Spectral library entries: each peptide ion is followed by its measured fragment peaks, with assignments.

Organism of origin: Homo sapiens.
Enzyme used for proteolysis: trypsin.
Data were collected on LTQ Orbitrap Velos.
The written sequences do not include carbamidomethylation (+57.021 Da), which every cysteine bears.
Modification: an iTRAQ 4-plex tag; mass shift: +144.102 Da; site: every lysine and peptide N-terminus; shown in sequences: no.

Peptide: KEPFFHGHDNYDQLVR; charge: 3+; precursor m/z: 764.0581
Peak: 110.071 / 100 [imm(H)]
Peak: 167.093 / 14 [internal HG-CO]
Peak: 175.119 / 57 [y1]
Peak: 195.088 / 33 [internal HG]
Peak: 253.094 / 13 [internal HD]
Peak: 381.742 / 29
Peak: 395.739 / 25 [b4^2]
Peak: 444.263 / 25
Peak: 444.439 / 44
Peak: 444.512 / 28
Peak: 444.582 / 27
Peak: 445.752 / 13
Peak: 455.276 / 25
Peak: 469.274 / 14 [b5^2]
Peak: 515.331 / 100 [y4]
Peak: 523.806 / 41
Peak: 537.804 / 22 [b6^2]
Peak: 546.350 / 71 [b2]
Peak: 566.315 / 29 [b7^2]
Peak: 580.279 / 35 [y9^2]
Peak: 591.270 / 18
Peak: 608.789 / 26 [y10^2]
Peak: 620.846 / 32
Peak: 630.357 / 20 [y5]
Peak: 677.319 / 27 [y11^2]
Peak: 692.358 / 29 [b9^2]
Peak: 749.380 / 14 [b10^2]
Peak: 758.056 / 19 [prec-H2O^3]
Peak: 790.472 / 41 [b4]
Peak: 793.420 / 17 [y6]
Peak: 872.913 / 14 [y14^2]
Peak: 873.413 / 17 [y14^2 isotope]
Peak: 888.424 / 30 [b12^2]
Peak: 907.462 / 68 [y7]
Peak: 909.555 / 40
Peak: 937.542 / 57 [b5]
Peak: 952.450 / 15 [b13^2]
Peak: 1022.492 / 51 [y8]
Peak: 1159.546 / 20 [y9]
Peak: 1216.571 / 49 [y10]
Match probability: 99%